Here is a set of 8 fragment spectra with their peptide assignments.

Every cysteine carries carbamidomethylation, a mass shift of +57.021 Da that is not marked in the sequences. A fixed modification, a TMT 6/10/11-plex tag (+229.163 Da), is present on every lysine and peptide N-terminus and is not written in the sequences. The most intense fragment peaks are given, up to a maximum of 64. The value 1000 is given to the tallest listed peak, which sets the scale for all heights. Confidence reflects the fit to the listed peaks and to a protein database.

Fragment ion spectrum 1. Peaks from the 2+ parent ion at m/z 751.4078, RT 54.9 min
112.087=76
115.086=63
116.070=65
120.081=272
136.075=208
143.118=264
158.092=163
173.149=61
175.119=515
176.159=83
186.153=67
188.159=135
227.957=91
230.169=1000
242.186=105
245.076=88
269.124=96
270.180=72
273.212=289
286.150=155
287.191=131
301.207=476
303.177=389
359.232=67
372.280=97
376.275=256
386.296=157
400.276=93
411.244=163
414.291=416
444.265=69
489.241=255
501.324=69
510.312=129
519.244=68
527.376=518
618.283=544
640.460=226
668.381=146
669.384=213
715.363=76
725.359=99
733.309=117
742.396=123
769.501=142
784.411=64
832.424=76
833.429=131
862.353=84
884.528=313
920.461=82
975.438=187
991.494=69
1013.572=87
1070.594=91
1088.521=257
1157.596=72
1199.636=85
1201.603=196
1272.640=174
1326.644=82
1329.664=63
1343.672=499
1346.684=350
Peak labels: 175.119 y1 +R; 303.177 y2 +Q; 489.241 y4 +GE; 618.283 y5 +E; 733.309 y6 +D; 862.353 y7 +E; 975.438 y8 +I; 1088.521 y9 +L; 1201.603 y10 +I; 301.207 b1 +A; 414.291 b2 +I; 527.376 b3 +L; 640.460 b4 +I; 769.501 b5 +E; 884.528 b6 +D; 1013.572 b7 +E; 1070.594 b8 +G; 1199.636 b9 +E; 158.092 y1-NH3; 286.150 y2-NH3; 273.212 a1; 386.296 a2; 742.396 p-H2O(2+); 245.076 internal ED; 112.087 immonium R-NH3; 230.169 cleaved tag
Best hit: AILIEDEGEQR
Estimated confidence: secure, 99%
Chemical formula: C61[13C]4H109N16[15N]O23
Error: +1.6 ppm
Intensity explained: 59%
Bonds covered: 10 of 10
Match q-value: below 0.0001
Protein match: Acetyl-CoA carboxylase, isoform A (Acc, A1Z784)
Protein's organism: Drosophila melanogaster

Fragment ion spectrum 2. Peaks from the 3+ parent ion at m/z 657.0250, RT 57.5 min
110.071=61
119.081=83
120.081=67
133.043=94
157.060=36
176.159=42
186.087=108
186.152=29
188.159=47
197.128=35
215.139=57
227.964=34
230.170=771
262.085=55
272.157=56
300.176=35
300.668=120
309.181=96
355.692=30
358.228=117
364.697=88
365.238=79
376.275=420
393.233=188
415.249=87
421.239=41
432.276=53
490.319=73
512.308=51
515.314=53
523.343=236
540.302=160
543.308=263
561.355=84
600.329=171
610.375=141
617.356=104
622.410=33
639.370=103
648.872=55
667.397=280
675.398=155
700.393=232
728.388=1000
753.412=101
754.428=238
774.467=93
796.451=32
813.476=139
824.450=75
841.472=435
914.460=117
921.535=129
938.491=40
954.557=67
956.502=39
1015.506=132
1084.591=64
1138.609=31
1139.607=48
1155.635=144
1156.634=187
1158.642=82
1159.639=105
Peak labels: 376.275 y1 +K; 523.343 y2 +F; 610.375 y3 +S; 667.397 y4 +G; 754.428 y5 +S; 914.460 y6 +C; 1015.506 y7 +T; 358.228 b1 +Q; 415.249 b2 +G; 543.308 b3 +Q; 600.329 b4 +G; 728.388 b5 +Q; 841.472 b6 +I; 954.557 b7 +I; 824.450 b6-NH3; 515.314 a3; 700.393 a5; 813.476 a6; 186.087 internal GQ; 197.128 internal IT-H2O; 215.139 internal IT; 262.085 internal TC; 120.081 immonium F; 133.043 immonium C(cam); 230.170 cleaved tag
Best hit: QGQGQIITCSGSFK
Estimated confidence: secure, 99%
Chemical formula: C79[13C]8H143N21[15N]2O26S
Error: +1.4 ppm
Intensity explained: 64%
Bonds covered: 13 of 13
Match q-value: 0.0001
Protein match: DNA damage-binding protein 1 (pic, Q9XYZ5)
Protein's organism: Drosophila melanogaster

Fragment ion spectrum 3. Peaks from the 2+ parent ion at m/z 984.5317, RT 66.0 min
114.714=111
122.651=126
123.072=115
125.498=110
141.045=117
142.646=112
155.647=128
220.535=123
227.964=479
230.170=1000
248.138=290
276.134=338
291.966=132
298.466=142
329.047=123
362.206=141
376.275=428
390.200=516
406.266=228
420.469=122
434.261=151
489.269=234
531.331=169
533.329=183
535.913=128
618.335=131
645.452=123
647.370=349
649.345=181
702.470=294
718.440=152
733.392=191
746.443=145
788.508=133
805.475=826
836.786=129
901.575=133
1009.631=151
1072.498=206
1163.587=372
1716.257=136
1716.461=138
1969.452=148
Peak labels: 376.275 y1 +K; 805.475 y5; 434.261 b2 +GF; 533.329 b3 +V; 647.370 b4 +N; 746.443 b5 +V; 1163.587 b9; 406.266 a2; 718.440 a5; 230.170 cleaved tag
Best hit: GFVNVTSNDPNAFK
Estimated confidence: probable, 90%
Chemical formula: C83[13C]8H140N20[15N]2O26
Error: -1.5 ppm
Intensity explained: 40%
Bonds covered: 6 of 13
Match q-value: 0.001
Protein match: 26-29kD-proteinase (CtsK1, Q9V3U6)
Protein's organism: Drosophila melanogaster

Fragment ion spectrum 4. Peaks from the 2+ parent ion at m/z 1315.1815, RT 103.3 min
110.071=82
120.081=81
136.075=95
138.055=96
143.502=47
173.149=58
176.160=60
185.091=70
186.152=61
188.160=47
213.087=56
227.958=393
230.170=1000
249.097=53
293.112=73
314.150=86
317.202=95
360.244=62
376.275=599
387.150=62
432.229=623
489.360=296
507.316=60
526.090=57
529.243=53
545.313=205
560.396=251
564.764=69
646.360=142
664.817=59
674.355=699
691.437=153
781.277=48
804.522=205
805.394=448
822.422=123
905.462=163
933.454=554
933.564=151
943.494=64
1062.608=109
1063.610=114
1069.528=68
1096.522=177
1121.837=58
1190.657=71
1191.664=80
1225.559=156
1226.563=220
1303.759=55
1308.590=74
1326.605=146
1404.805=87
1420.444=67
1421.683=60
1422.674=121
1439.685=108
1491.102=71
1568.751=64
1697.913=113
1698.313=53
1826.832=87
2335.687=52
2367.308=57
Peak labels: 376.275 y1 +K; 489.360 y2 +L; 560.396 y3 +A; 691.437 y4 +M; 804.522 y5 +L; 933.564 y6 +E; 1062.608 y7 +E; 1190.657 y8 +Q; 1303.759 y9 +L; 1404.805 y10 +T; 317.202 b1 +S; 432.229 b2 +D; 545.313 b3 +L; 674.355 b4 +E; 805.394 b5 +M; 933.454 b6 +Q; 1096.522 b7 +Y; 1225.559 b8 +E; 1326.605 b9 +T; 1439.685 b10 +L; 1308.590 b9-H2O; 1421.683 b10-H2O; 1422.674 b10-NH3; 646.360 a4; 905.462 a6; 293.112 internal YE; 387.150 internal QEE; 136.075 immonium Y; 230.170 cleaved tag; 1063.610 y7+i; 1191.664 y8+i; 1226.563 b8+i
Best hit: SDLEMQYETLQEELMALK
Estimated confidence: secure, 99%
Chemical formula: C109[13C]8H191N23[15N]2O38S2
Error: +2.0 ppm
Intensity explained: 75%
Bonds covered: 17 of 17
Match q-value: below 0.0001
Protein match: Keratin, type I cytoskeletal 9 (KRT9, P35527)
Protein's organism: Homo sapiens

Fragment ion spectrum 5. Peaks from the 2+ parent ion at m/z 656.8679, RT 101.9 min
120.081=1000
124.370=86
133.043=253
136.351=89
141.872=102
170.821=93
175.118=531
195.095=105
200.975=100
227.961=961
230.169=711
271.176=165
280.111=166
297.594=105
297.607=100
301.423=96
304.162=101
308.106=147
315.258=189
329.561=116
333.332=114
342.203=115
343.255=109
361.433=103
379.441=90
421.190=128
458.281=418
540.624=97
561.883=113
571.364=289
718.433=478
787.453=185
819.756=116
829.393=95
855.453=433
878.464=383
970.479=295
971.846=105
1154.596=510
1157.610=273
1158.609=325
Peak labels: 175.118 y1 +R; 855.453 y6; 970.479 y7 +D; 343.255 b1 +I; 458.281 b2 +D; 571.364 b3 +L; 718.433 b4 +F; 878.464 b5 +C; 271.176 y2-NH3; 315.258 a1; 280.111 internal FC-CO; 308.106 internal FC; 421.190 internal LFC; 120.081 immonium F; 133.043 immonium C(cam); 230.169 cleaved tag
Best hit: IDLFCFLR
Estimated confidence: secure, 99%
Chemical formula: C59[13C]4H98N13[15N]O14S
Error: +0.0 ppm
Intensity explained: 57%
Bonds covered: 6 of 7
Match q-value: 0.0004
Protein match: Karst, isoform E (kst, A8JNJ6)
Protein's organism: Drosophila melanogaster

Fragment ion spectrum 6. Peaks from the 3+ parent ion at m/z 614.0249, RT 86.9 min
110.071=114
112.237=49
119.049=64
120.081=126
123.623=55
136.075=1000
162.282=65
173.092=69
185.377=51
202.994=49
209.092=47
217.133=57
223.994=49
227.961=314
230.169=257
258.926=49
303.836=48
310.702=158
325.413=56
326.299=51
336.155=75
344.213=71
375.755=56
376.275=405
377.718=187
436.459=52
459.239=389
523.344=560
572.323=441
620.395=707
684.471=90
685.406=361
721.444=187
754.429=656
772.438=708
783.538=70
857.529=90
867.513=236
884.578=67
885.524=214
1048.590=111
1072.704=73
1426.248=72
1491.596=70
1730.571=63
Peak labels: 376.275 y1 +K; 523.344 y2 +F; 620.395 y3 +P; 310.702 y3(2+); 721.444 y4 +T; 344.213 b1 +N; 459.239 b2 +D; 572.323 b3 +L; 685.406 b4 +L; 772.438 b5 +S; 885.524 b6 +L; 1048.590 b7 +Y; 754.429 b5-H2O; 867.513 b6-H2O; 857.529 a6; 173.092 internal AT; 336.155 internal YAT; 120.081 immonium F; 136.075 immonium Y; 230.169 cleaved tag
Best hit: NDLLSLYATPFK
Estimated confidence: secure, 99%
Chemical formula: C81[13C]8H140N16[15N]2O23
Error: -1.0 ppm
Intensity explained: 78%
Bonds covered: 11 of 11
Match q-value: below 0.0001
Protein match: Rac GTPase-activating protein 1 (tum, Q9N9Z9)
Protein's organism: Drosophila melanogaster

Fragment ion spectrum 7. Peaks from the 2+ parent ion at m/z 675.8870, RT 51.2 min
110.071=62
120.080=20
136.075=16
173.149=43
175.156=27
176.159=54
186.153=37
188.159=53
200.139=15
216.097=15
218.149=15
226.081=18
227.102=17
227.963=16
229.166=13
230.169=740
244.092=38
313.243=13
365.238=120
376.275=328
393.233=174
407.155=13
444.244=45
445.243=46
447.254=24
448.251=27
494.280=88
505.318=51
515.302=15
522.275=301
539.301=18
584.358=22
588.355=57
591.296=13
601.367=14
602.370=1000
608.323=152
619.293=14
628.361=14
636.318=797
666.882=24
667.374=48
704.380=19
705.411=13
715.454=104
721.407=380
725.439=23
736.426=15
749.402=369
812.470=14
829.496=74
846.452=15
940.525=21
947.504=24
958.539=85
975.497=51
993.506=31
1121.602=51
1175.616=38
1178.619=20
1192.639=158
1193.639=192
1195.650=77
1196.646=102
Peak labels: 376.275 y1 +K; 505.318 y2 +E; 602.370 y3 +P; 715.454 y4 +I; 829.496 y5 +N; 958.539 y6 +E; 393.233 b1 +Y; 522.275 b2 +E; 636.318 b3 +N; 749.402 b4 +I; 846.452 b5 +P; 975.497 b6 +E; 584.358 y3-H2O; 812.470 y5-NH3; 940.525 y6-H2O; 619.293 b3-NH3; 365.238 a1; 494.280 a2; 608.323 a3; 721.407 a4; 947.504 a6; 666.882 p-H2O(2+); 667.374 p-NH3(2+); 216.097 internal EN-CO; 226.081 internal EN-H2O; 227.102 internal PE; 244.092 internal EN; 136.075 immonium Y; 230.169 cleaved tag
Best hit: YENIPEK
Estimated confidence: secure, 99%
Chemical formula: C56[13C]8H101N11[15N]2O18
Error: -0.2 ppm
Intensity explained: 79%
Bonds covered: 6 of 6
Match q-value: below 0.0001
Protein match: Eukaryotic translation initiation factor 3 subunit B (eIF3b, Q0E940)
Protein's organism: Drosophila melanogaster

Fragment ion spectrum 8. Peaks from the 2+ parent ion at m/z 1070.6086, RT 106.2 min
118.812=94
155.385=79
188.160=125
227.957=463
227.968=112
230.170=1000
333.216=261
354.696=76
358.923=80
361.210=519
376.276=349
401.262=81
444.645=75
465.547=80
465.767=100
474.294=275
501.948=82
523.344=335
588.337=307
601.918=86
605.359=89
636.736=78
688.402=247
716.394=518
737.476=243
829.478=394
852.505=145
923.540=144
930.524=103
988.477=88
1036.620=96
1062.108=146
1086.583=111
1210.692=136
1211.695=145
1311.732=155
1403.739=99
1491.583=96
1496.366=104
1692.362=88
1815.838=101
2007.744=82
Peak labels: 376.276 y1 +K; 523.344 y2 +F; 737.476 y4 +TL; 852.505 y5 +D; 923.540 y6 +A; 1036.620 y7 +L; 1210.692 y9 +SS; 1311.732 y10 +T; 361.210 b1 +M; 474.294 b2 +L; 588.337 b3 +N; 716.394 b4 +Q; 829.478 b5 +I; 930.524 b6 +T; 1403.739 b11; 1086.583 b8-H2O; 333.216 a1; 688.402 a4; 230.170 cleaved tag; 1211.695 y9+i
Best hit: MLNQITSSLADTLFK
Estimated confidence: secure, 99%
Chemical formula: C90[13C]8H164N20[15N]2O28S
Error: +0.5 ppm
Intensity explained: 70%
Bonds covered: 12 of 14
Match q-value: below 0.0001

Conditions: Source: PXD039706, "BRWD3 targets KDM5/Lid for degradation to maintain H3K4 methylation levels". Sampled organism(s): Drosophila melanogaster. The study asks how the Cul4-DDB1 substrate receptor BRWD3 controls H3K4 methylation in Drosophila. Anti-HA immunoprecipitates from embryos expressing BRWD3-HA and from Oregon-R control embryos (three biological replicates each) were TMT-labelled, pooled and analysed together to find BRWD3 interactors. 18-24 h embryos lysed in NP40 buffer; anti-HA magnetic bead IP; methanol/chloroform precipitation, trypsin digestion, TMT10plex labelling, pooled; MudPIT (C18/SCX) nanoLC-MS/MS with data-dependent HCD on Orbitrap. Experimental condition: material: embryos; time: 18-24 h after egg laying; extract: anti-HA immunoprecipitation; mixed conditions: BRWD3-HA IP and Oregon-R control IP, 3 replicates each. Peptides were generated by digestion with trypsin. The peptide ions were fragmented by HCD; the mass spectrometer was Orbitrap Fusion.